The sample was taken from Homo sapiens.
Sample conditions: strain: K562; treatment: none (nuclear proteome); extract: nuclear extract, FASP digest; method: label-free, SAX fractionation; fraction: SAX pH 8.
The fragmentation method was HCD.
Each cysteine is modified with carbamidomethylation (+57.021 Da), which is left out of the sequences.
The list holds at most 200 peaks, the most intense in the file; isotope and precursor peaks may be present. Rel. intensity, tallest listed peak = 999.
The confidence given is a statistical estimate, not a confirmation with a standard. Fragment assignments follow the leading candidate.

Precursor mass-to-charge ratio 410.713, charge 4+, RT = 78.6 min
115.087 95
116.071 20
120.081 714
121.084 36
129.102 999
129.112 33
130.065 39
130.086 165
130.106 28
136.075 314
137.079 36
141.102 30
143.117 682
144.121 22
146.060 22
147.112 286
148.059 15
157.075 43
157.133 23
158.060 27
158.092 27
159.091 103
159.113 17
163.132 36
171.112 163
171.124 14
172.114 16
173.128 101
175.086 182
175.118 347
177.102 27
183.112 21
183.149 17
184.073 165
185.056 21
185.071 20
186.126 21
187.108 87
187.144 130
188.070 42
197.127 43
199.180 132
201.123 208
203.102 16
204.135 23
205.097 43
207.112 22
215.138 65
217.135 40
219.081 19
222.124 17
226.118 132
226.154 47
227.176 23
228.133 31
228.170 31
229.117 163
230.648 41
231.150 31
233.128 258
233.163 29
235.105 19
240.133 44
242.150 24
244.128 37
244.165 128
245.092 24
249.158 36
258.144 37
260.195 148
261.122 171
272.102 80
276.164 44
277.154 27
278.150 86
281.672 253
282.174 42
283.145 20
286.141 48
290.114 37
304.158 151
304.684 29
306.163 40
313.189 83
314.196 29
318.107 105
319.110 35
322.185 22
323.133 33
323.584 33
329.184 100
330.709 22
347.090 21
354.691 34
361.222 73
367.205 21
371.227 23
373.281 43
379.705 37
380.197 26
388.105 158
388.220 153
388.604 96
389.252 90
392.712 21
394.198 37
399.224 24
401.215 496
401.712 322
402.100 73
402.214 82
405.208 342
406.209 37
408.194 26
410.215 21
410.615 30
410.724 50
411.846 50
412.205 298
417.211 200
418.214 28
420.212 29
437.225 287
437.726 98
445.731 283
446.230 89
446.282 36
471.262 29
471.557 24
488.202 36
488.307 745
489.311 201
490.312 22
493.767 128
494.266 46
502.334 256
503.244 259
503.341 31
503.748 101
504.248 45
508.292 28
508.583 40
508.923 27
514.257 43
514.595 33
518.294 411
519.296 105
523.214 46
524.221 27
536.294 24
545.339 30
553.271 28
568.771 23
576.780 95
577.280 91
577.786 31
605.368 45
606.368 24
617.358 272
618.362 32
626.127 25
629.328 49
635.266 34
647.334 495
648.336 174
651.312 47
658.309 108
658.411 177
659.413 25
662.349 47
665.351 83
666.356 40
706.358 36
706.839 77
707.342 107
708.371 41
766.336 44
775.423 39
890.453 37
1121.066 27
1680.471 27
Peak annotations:
y1: 175.118
y2: 304.158
y3: 405.208
y4: 518.294
y5: 647.334
y6: 775.423
y6^2: 388.220
y7: 890.453
y7^2: 445.731
y8^2: 503.244
y9^2: 576.780
y10^2: 658.309
y11^2: 706.839
y11^3: 471.557
y12^3: 514.257
b2: 228.170
y1-NH3: 158.092
y5-H2O: 629.328
y6-NH3^2: 379.705
b4-NH3: 471.262
internal KEL: 371.227
internal PYFD: 523.214
internal PYFDDK: 766.336
imm. F: 120.081
imm. R: 129.112
imm. Y: 136.075
imm. F M+1: 121.084
imm. Y M+1: 137.079
y3 M+1: 406.209
y7^2 M+1: 446.230
y8^2 M+1: 503.748
y8^2 M+2: 504.248
y12^3 M+1: 514.595
y4 M+1: 519.296
internal PYFD M+1: 524.221
y9^2 M+1: 577.280
y9^2 M+2: 577.786
y5 M+1: 648.336
y11^2 M+1: 707.342
Peptide: VKPYFDDKELTER [99%]
Modifications: none
Theoretical neutral mass: 1638.8253 Da
Explained intensity: 29%
Bonds covered: 12 of 12
From protein: Dedicator of cytokinesis protein 11 (DOCK11, Q5JSL3)
Position in protein: 1838-1850
Measured neutral mass: 1638.823 Da
Order not shown by the fragments: none